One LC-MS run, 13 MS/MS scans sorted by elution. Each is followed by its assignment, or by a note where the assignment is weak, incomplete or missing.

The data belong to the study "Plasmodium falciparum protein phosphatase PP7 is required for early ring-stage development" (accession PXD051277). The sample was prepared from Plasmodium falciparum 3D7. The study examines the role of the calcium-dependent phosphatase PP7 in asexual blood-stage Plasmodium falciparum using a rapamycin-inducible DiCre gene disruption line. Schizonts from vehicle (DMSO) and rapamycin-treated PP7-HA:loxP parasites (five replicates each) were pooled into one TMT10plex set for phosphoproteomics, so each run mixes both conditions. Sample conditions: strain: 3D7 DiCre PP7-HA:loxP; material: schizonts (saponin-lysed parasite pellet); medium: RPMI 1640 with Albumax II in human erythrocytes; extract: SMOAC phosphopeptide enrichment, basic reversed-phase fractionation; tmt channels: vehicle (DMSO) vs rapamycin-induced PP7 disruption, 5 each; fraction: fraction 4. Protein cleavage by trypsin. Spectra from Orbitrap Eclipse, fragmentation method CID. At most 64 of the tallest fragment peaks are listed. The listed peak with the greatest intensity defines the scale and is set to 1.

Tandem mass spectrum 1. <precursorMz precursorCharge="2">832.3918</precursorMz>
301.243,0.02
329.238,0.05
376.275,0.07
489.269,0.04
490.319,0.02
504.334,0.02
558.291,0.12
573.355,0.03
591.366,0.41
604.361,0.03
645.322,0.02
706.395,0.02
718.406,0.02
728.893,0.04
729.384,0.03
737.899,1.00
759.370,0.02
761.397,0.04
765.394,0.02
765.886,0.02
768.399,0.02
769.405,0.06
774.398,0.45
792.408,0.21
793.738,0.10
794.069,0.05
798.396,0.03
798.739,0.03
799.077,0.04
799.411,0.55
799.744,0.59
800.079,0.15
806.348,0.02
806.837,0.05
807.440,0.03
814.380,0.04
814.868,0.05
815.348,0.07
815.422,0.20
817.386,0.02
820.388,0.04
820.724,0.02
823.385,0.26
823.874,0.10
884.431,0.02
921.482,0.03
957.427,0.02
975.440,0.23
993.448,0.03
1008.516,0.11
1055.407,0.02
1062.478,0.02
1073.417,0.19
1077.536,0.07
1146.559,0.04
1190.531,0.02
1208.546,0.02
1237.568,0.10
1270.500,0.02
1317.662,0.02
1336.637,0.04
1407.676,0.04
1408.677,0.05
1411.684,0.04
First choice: [TMT6plex]-VC[Carbamidomethyl]S[Phospho]SNTDSQK[TMT6plex], firm, 99%
Modified residues: a TMT 6/10/11-plex tag on the N-terminus, carbamidomethylation on C2, phosphorylation on S3 and a TMT 6/10/11-plex tag on K10 | Formula: C58[13C]8H113N16[15N]2O27PS | Backbone bonds with an ion: 9 of 9
Matched peaks: 376.275 y1, 504.334 y2, 591.366 y3, 706.395 y4, 807.440 y5, 921.482 y6, 1008.516 y7, 329.238 b1, 489.269 b2, 1073.417 b7, 573.355 y3-H2O, 1077.536 y8-H3PO4, 1237.568 y9-H3PO4, 558.291 b3-H3PO4, 645.322 b4-H3PO4, 759.370 b5-H3PO4, 975.440 b7-H3PO4, 1055.407 b7-H2O, 1062.478 b8-H3PO4, 1190.531 b9-H3PO4, 1270.500 b9-H2O, 301.243 a1, 823.385 prec-H2O++, 823.874 prec-NH3++

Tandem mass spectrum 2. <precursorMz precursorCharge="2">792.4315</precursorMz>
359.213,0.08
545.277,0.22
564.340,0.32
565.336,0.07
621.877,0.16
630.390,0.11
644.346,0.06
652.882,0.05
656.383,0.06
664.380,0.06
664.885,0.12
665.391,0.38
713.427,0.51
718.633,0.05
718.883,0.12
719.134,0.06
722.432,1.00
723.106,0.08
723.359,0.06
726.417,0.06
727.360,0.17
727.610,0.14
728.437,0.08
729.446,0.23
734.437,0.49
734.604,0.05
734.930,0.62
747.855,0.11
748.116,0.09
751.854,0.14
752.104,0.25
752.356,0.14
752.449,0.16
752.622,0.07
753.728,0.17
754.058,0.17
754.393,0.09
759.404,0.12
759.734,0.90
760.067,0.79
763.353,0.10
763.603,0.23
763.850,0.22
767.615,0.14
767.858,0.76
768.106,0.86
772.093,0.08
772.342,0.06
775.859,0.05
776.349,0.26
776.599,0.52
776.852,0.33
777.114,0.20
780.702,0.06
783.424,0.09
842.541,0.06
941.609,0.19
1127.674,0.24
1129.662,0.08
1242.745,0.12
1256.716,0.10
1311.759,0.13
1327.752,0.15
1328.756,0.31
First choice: [TMT6plex]-EGEVQK[TMT6plex]IS[Phospho]R, good, 90%
Modified residues: a TMT 6/10/11-plex tag on the N-terminus, a TMT 6/10/11-plex tag on K6 and phosphorylation on S8 | Formula: C59[13C]8H117N16[15N]2O23P | Backbone bonds with an ion: 5 of 8
Matched peaks: 359.213 b1, 545.277 b3, 644.346 b4, 1129.662 b6, 565.336 b6++, 1242.745 b7, 621.877 b7++, 842.541 y5-H3PO4, 941.609 y6-H3PO4, 1127.674 y8-H3PO4, 564.340 y8-H3PO4++, 754.393 b5-H2O, 1311.759 b8-H3PO4, 656.383 b8-H3PO4++, 783.424 prec-H2O++

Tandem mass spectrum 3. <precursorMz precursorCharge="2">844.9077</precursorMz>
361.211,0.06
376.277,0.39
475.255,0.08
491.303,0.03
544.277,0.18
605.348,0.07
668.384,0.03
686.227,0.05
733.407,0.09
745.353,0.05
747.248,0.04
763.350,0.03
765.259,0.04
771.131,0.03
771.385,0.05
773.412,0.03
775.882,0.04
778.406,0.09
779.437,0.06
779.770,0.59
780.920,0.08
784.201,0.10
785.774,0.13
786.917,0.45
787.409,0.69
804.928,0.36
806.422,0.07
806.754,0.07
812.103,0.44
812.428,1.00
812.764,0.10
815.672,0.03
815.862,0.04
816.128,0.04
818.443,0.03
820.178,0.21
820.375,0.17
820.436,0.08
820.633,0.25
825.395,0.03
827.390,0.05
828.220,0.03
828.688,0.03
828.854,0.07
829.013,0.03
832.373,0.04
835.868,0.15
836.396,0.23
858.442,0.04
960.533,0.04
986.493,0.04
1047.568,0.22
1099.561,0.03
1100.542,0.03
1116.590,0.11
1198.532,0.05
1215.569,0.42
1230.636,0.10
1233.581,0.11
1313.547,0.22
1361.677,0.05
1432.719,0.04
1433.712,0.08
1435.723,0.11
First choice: [TMT6plex]-MNS[Phospho]SNLQNDK[TMT6plex], firm, 98%
Modified residues: a TMT 6/10/11-plex tag on the N-terminus, phosphorylation on S3 and a TMT 6/10/11-plex tag on K10 | Formula: C60[13C]8H116N17[15N]2O26PS | Backbone bonds with an ion: 8 of 9
Matched peaks: 376.277 y1, 491.303 y2, 605.348 y3, 733.407 y4, 960.533 y6, 1047.568 y7, 361.211 b1, 475.255 b2, 1313.547 b9, 1116.590 y8-H3PO4, 1230.636 y9-H3PO4, 544.277 b3-H3PO4, 745.353 b5-H3PO4, 858.442 b6-H3PO4, 986.493 b7-H3PO4, 1100.542 b8-H3PO4, 1215.569 b9-H3PO4, 836.396 prec-NH3++

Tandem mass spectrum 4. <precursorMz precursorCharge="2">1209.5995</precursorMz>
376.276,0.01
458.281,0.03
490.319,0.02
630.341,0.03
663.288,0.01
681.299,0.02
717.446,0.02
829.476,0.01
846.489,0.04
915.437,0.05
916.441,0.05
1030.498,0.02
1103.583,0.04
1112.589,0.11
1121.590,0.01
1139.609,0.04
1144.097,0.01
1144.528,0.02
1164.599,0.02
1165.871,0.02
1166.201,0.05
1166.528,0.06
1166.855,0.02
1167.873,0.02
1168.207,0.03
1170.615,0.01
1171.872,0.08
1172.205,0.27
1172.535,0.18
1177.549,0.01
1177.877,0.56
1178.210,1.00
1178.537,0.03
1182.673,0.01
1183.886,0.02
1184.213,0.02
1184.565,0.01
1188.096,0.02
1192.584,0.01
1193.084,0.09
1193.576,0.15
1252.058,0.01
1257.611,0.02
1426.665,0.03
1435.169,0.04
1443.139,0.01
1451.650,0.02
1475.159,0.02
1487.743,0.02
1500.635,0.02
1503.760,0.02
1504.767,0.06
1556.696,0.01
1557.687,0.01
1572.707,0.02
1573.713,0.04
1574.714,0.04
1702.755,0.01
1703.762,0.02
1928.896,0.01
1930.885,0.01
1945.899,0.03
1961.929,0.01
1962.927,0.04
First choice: [TMT6plex]-IDNNNDNNISNDENINK[TMT6plex], good, 90%
Modified residues: a TMT 6/10/11-plex tag on the N-terminus and a TMT 6/10/11-plex tag on K17 | Formula: C92[13C]8H162N28[15N]2O39 | Backbone bonds with an ion: 6 of 16
Matched peaks: 376.276 y1, 490.319 y2, 717.446 y4, 846.489 y5, 1503.760 y11, 458.281 b2, 915.437 b6, 1572.707 b12, 916.441 b6 isotope

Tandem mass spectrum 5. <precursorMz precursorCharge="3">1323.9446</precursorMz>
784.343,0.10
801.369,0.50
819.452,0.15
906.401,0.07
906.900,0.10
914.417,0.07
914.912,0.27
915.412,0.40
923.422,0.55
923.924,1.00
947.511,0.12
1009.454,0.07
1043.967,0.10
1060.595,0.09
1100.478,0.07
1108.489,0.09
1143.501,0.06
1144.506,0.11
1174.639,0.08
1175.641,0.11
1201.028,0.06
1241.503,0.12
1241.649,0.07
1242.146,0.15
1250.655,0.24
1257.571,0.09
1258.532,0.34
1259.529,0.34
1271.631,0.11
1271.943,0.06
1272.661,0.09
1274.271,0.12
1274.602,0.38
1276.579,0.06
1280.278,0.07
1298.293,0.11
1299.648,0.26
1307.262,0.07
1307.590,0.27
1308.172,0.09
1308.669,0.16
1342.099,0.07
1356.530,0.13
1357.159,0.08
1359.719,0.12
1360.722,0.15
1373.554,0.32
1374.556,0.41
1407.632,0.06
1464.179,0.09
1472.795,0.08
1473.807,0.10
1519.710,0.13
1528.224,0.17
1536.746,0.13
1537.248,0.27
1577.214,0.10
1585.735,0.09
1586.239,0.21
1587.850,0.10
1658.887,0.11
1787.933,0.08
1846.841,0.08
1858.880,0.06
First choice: [TMT6plex]-NNNNDNNNDDK[TMT6plex]DGNS[Phospho]EANLANNLQTNNNK[TMT6plex], good, 90%
Modified residues: a TMT 6/10/11-plex tag on the N-terminus, a TMT 6/10/11-plex tag on K11, phosphorylation on S15 and a TMT 6/10/11-plex tag on K29 | Formula: C145[13C]12H253N49[15N]3O66P | Backbone bonds with an ion: 12 of 28
Matched peaks: 819.452 y5, 947.511 y6, 1060.595 y7, 1174.639 y8, 1359.719 y10, 1472.795 y11, 1528.224 y23++, 801.369 b5, 915.412 b6, 1143.501 b8, 1258.532 b9, 1373.554 b10, 923.422 b12++, 1519.710 y23-NH3++, 784.343 b5-NH3, 1241.503 b9-NH3, 1356.530 b10-NH3, 914.417 b12-H2O++, 914.912 b12-NH3++, 923.924 b12++ isotope, 1175.641 y8 isotope, 1259.529 b9 isotope, 1360.722 y10 isotope, 1374.556 b10 isotope, 1473.807 y11 isotope

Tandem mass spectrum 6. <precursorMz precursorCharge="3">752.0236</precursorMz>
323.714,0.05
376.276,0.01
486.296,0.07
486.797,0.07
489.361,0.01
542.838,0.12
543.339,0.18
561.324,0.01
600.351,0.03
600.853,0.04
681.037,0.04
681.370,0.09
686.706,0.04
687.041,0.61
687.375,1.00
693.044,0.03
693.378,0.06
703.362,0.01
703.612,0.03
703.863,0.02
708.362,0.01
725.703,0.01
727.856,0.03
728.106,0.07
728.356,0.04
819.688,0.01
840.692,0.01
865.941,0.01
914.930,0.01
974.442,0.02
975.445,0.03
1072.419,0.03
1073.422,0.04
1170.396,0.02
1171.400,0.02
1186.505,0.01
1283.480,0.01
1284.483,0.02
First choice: [TMT6plex]-VYS[Phospho]S[Phospho]NDDIPLDNRK[TMT6plex], good, 85%
Modified residues: a TMT 6/10/11-plex tag on the N-terminus, phosphorylation on S3, phosphorylation on S4 and a TMT 6/10/11-plex tag on K14 | Formula: C85[13C]8H152N22[15N]2O36P2 | Backbone bonds with an ion: 5 of 13
Matched peaks: 376.276 y1, 323.714 y3++, 486.296 y6++, 542.838 y7++, 600.351 y8++, 1170.396 b7, 1283.480 b8, 561.324 b3-H3PO4, 1072.419 b7-H3PO4, 486.797 y6++ isotope, 1073.422 b7-H3PO4 isotope, 1171.400 b7 isotope

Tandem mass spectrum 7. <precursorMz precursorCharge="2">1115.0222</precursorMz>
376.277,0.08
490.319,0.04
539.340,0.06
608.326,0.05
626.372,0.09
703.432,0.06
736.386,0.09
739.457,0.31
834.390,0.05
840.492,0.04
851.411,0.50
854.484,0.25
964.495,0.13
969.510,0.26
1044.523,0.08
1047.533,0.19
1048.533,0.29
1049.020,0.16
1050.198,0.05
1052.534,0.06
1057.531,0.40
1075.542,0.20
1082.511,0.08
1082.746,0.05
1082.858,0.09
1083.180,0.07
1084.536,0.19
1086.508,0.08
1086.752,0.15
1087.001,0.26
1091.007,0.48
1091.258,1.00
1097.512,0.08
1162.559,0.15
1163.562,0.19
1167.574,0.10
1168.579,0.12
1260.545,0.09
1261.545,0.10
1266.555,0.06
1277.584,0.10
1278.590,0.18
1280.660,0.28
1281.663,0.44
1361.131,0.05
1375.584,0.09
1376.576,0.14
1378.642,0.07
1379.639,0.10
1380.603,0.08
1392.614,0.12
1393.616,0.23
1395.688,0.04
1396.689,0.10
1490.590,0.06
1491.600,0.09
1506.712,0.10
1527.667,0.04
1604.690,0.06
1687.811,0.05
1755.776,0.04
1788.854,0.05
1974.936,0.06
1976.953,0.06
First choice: [TMT6plex]-NTYQDIT[Phospho]DDDLSYK[TMT6plex], firm, 99%
Modified residues: a TMT 6/10/11-plex tag on the N-terminus, phosphorylation on T7 and a TMT 6/10/11-plex tag on K14 | Formula: C88[13C]8H148N19[15N]2O37P | Backbone bonds with an ion: 11 of 13
Matched peaks: 376.277 y1, 539.340 y2, 626.372 y3, 739.457 y4, 854.484 y5, 969.510 y6, 1084.536 y7, 1378.642 y9, 608.326 b3, 736.386 b4, 851.411 b5, 964.495 b6, 1260.545 b8, 1490.590 b10, 1167.574 y8-H3PO4, 1280.660 y9-H3PO4, 1395.688 y10-H3PO4, 1604.690 y11-NH3, 834.390 b5-NH3, 1047.533 b7-H3PO4, 1162.559 b8-H3PO4, 1277.584 b9-H3PO4, 1392.614 b10-H3PO4, 1163.562 b8-H3PO4 isotope, 1168.579 y8-H3PO4 isotope, 1261.545 b8 isotope, 1379.639 y9 isotope, 1491.600 b10 isotope

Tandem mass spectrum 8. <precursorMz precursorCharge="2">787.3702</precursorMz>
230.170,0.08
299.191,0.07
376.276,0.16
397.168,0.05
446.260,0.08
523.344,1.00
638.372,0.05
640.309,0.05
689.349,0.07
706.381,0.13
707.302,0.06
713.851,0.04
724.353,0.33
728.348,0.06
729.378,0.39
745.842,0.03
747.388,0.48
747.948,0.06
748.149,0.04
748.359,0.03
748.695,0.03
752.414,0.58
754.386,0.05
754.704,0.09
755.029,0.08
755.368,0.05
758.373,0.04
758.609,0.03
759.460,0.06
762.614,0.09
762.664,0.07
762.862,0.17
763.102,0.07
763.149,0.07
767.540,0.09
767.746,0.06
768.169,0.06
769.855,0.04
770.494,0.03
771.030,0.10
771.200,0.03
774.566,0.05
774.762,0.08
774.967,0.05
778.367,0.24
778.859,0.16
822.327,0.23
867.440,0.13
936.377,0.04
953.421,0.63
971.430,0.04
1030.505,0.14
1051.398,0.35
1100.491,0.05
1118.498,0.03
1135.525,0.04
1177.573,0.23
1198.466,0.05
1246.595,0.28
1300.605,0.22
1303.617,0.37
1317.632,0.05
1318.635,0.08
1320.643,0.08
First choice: [TMT6plex]-S[Phospho]FYDNDFK[TMT6plex], firm, 99%
Modified residues: a TMT 6/10/11-plex tag on the N-terminus, phosphorylation on S1 and a TMT 6/10/11-plex tag on K8 | Formula: C64[13C]8H103N12[15N]2O23P | Backbone bonds with an ion: 7 of 7
Matched peaks: 376.276 y1, 523.344 y2, 638.372 y3, 752.414 y4, 867.440 y5, 1030.505 y6, 1177.573 y7, 397.168 b1, 707.302 b3, 822.327 b4, 936.377 b5, 1051.398 b6, 1198.466 b7, 446.260 b2-H3PO4, 724.353 b4-H3PO4, 953.421 b6-H3PO4, 1100.491 b7-H3PO4, 778.367 prec-H2O++, 778.859 prec-NH3++, 230.170 cleaved tag

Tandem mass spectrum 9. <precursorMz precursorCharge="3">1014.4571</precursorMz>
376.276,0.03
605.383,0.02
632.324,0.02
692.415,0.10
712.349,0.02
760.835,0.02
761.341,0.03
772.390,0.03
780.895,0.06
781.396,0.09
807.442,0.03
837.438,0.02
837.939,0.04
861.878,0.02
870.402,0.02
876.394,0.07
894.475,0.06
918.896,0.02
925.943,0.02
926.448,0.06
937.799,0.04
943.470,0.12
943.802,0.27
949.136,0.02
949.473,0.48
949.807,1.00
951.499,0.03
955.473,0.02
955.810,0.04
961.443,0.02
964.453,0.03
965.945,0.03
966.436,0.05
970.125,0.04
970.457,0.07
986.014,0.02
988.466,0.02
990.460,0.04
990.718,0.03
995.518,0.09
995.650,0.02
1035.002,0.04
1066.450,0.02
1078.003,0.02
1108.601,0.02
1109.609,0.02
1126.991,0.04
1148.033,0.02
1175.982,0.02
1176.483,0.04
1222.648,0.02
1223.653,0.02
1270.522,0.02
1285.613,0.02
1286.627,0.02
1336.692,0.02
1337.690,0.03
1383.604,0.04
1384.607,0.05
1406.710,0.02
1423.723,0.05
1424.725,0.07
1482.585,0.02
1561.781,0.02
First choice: [TMT6plex]-GEFS[Phospho]EDS[Phospho]NIIHSNNITSDSTQK[TMT6plex], firm, 99%
Modified residues: a TMT 6/10/11-plex tag on the N-terminus, phosphorylation on S4, phosphorylation on S7 and a TMT 6/10/11-plex tag on K22 | Formula: C115[13C]8H197N31[15N]2O52P2 | Backbone bonds with an ion: 12 of 21
Matched peaks: 376.276 y1, 605.383 y3, 692.415 y4, 807.442 y5, 894.475 y6, 995.518 y7, 1108.601 y8, 1222.648 y9, 1336.692 y10, 1423.723 y11, 780.895 y12++, 837.438 y13++, 632.324 b4-H3PO4, 876.394 b6-H3PO4, 1270.522 b9-H3PO4, 1383.604 b10-H3PO4, 760.835 b11-H3PO4++, 761.341 b11-H3PO4++ isotope, 781.396 y12++ isotope, 1109.609 y8 isotope, 1223.653 y9 isotope, 1337.690 y10 isotope, 1384.607 b10-H3PO4 isotope, 1424.725 y11 isotope

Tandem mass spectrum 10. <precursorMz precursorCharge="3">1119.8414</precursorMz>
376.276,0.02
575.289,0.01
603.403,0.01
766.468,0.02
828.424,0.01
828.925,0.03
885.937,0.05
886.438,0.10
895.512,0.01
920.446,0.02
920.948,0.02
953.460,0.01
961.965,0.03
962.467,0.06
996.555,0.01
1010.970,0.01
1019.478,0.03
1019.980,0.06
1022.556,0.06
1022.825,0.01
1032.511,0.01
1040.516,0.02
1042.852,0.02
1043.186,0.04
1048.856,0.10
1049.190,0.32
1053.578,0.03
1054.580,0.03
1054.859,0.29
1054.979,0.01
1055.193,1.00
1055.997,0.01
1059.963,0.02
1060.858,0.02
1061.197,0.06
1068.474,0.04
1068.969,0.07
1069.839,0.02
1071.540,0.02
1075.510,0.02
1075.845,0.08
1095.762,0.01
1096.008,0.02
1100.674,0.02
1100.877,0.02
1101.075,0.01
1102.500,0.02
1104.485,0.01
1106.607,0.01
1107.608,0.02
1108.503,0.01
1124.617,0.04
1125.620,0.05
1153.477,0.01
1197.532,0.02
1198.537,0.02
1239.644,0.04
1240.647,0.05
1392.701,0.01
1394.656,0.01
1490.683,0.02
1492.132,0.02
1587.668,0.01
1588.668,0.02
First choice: [TMT6plex]-ESENMTFETK[TMT6plex]DS[Phospho]T[Phospho]DAGTEYNIK[TMT6plex], good, 90%
Modified residues: a TMT 6/10/11-plex tag on the N-terminus, a TMT 6/10/11-plex tag on K10, phosphorylation on S12, phosphorylation on T13 and a TMT 6/10/11-plex tag on K22 | Formula: C128[13C]12H222N29[15N]3O56P2S | Backbone bonds with an ion: 12 of 21
Matched peaks: 376.276 y1, 603.403 y3, 766.468 y4, 895.512 y5, 996.555 y6, 1053.578 y7, 1124.617 y8, 1239.644 y9, 1587.668 y11, 575.289 b3, 1197.532 b8, 828.424 b10++, 885.937 b11++, 1106.607 y8-H2O, 920.446 b12-H3PO4++, 886.438 b11++ isotope, 920.948 b12-H3PO4++ isotope, 1054.580 y7 isotope, 1107.608 y8-H2O isotope, 1125.620 y8 isotope, 1198.537 b8 isotope, 1240.647 y9 isotope, 1588.668 y11 isotope

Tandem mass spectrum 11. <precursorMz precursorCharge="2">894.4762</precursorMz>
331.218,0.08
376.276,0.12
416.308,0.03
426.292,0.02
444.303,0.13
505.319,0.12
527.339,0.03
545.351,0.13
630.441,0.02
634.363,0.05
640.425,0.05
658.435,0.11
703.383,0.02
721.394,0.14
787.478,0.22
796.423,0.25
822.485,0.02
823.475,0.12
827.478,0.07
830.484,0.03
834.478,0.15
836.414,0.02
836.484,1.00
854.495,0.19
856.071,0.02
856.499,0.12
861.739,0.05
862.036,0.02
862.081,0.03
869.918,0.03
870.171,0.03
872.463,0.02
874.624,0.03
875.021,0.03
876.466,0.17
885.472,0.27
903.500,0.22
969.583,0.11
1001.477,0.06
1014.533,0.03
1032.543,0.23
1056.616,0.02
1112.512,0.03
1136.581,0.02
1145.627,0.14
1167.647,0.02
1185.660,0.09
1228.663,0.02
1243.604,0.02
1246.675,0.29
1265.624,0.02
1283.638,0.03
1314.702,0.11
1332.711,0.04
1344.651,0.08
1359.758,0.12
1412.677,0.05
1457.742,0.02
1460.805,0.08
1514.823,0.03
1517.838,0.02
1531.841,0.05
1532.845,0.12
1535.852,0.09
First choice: [TMT6plex]-TITLES[Phospho]LSEEK[TMT6plex], firm, 99%
Modified residues: a TMT 6/10/11-plex tag on the N-terminus, phosphorylation on S6 and a TMT 6/10/11-plex tag on K11 | Formula: C69[13C]8H133N14[15N]2O29P | Backbone bonds with an ion: 10 of 10
Matched peaks: 376.276 y1, 505.319 y2, 634.363 y3, 721.394 y4, 834.478 y5, 1001.477 y6, 1243.604 y8, 1344.651 y9, 1457.742 y10, 331.218 b1, 444.303 b2, 545.351 b3, 658.435 b4, 787.478 b5, 1283.638 b9, 1412.677 b10, 703.383 y4-H2O, 903.500 y6-H3PO4, 1032.543 y7-H3PO4, 1112.512 y7-H2O, 1145.627 y8-H3PO4, 1246.675 y9-H3PO4, 1359.758 y10-H3PO4, 426.292 b2-H2O, 527.339 b3-H2O, 640.425 b4-H2O, 856.499 b6-H3PO4, 969.583 b7-H3PO4, 1056.616 b8-H3PO4, 1136.581 b8-H2O, 1185.660 b9-H3PO4, 1265.624 b9-H2O, 1314.702 b10-H3PO4, 416.308 a2, 630.441 a4, 885.472 prec-H2O++

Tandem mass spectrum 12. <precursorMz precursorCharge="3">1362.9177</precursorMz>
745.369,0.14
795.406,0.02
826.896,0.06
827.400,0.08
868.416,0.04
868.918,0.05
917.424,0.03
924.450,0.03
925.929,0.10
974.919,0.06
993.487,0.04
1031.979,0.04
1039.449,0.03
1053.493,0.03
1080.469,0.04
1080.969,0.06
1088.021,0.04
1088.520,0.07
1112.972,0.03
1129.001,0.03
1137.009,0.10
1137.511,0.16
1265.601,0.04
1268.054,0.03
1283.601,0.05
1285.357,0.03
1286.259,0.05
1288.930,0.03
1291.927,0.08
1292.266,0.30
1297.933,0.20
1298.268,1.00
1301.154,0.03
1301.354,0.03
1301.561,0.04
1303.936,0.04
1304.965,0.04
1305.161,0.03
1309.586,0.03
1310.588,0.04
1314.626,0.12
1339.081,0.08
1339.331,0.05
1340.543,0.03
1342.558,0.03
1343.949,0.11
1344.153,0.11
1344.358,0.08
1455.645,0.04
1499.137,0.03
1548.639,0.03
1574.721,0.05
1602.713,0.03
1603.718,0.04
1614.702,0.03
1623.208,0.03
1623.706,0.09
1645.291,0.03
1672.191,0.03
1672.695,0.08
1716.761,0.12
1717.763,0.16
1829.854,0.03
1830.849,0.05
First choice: [TMT6plex]-NNTADFTPQRYDT[Phospho]DQT[Phospho]INFEC[Carbamidomethyl]IEEMC[Carbamidomethyl]QK[TMT6plex], good, 85%
Modified residues: a TMT 6/10/11-plex tag on the N-terminus, phosphorylation on T13, phosphorylation on T16, carbamidomethylation on C21, carbamidomethylation on C26 and a TMT 6/10/11-plex tag on K28 | Formula: C160[13C]8H260N42[15N]2O64P2S3 | Backbone bonds with an ion: 11 of 27
Matched peaks: 795.406 y4, 924.450 y5, 1053.493 y6, 1455.645 y9, 1602.713 y10, 1716.761 y11, 1829.854 y12, 745.369 b5, 993.487 b7, 826.896 b12++, 974.919 b14++, 1309.586 y8-NH3, 868.416 b13-H3PO4++, 925.929 b14-H3PO4++, 1080.469 b16-H3PO4++, 1137.009 b17-H3PO4++, 827.400 b12++ isotope, 868.918 b13-H3PO4++ isotope, 1080.969 b16-H3PO4++ isotope, 1137.511 b17-H3PO4++ isotope, 1310.588 y8-NH3 isotope, 1603.718 y10 isotope, 1717.763 y11 isotope, 1830.849 y12 isotope

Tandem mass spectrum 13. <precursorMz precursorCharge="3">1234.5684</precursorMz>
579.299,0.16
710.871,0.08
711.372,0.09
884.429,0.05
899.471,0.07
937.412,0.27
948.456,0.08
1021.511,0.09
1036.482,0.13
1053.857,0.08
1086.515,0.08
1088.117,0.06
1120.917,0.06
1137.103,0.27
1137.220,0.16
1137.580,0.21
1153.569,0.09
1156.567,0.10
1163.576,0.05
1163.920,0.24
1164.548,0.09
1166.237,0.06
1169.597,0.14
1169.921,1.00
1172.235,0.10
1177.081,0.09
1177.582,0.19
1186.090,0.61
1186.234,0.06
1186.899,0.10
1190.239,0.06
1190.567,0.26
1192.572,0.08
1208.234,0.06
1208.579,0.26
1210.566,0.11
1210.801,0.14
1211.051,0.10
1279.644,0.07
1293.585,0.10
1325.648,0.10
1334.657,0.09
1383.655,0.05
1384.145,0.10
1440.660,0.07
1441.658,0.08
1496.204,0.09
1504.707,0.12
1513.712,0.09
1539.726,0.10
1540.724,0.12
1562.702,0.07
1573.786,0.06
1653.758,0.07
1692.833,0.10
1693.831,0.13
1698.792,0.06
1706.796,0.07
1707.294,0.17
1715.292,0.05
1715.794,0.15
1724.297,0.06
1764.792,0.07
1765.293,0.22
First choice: [TMT6plex]-AYDENDVQEFVNLC[Carbamidomethyl]S[Phospho]STC[Carbamidomethyl]EIEK[TMT6plex]LEDR, tentative, 40% / [TMT6plex]-AYDENDVQEFVNLC[Carbamidomethyl]SS[Phospho]TC[Carbamidomethyl]EIEK[TMT6plex]LEDR, speculative, 30% / [TMT6plex]-AYDENDVQEFVNLC[Carbamidomethyl]SST[Phospho]C[Carbamidomethyl]EIEK[TMT6plex]LEDR, speculative, 15%
The peaks do not settle the modification site.
Matched peaks (top candidate): 710.871 y9++, 579.299 b3, 937.412 b6, 1036.482 b7, 1164.548 b8, 1293.585 b9, 1440.660 b10, 1539.726 b11, 1653.758 b12, 1706.796 b24++, 1715.292 b25-H3PO4++, 711.372 y9++ isotope, 1441.658 b10 isotope, 1540.724 b11 isotope, 1707.294 b24++ isotope, 1715.794 b25-H3PO4++ isotope